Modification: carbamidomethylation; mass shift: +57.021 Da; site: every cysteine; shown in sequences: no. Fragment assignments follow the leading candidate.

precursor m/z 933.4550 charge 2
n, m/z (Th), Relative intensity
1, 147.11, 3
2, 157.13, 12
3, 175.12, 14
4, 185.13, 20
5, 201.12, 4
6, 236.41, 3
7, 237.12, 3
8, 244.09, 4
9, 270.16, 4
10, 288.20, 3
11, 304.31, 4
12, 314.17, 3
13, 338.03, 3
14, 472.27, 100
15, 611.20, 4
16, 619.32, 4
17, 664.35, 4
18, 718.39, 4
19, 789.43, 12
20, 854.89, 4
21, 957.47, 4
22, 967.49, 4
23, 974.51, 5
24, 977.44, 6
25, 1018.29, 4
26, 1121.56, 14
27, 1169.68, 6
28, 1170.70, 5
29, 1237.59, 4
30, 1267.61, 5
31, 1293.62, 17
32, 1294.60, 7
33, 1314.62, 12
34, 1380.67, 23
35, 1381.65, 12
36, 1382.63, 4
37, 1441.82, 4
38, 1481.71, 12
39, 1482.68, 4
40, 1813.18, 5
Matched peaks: 175.12 y1 +R, 288.20 y2 +L, 619.32 y4 +EW[Oxidation], 718.39 y5 +V, 789.43 y6 +A, 974.51 y8 +NA, 1121.56 y9 +F, 1293.62 y11 +GD, 1380.67 y12 +S, 1481.71 y13 +T, 185.13 b2 +AL, 314.17 b3 +E, 472.27 y3-18, 957.47 y8-17, 157.13 a2
Peptide: ALEATSGDFNAAVEW[Oxidation]LR
Match probability: 75%
Measured neutral mass: 1864.895 Da

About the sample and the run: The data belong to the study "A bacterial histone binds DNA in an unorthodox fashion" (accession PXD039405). Recorded for this sample: organism: Bdellovibrio bacteriovorus; material: cells; extract: whole cell extract; method: Q Exactive, HCD, 120 min gradient. The protease here was trypsin. Spectra were acquired by HCD fragmentation.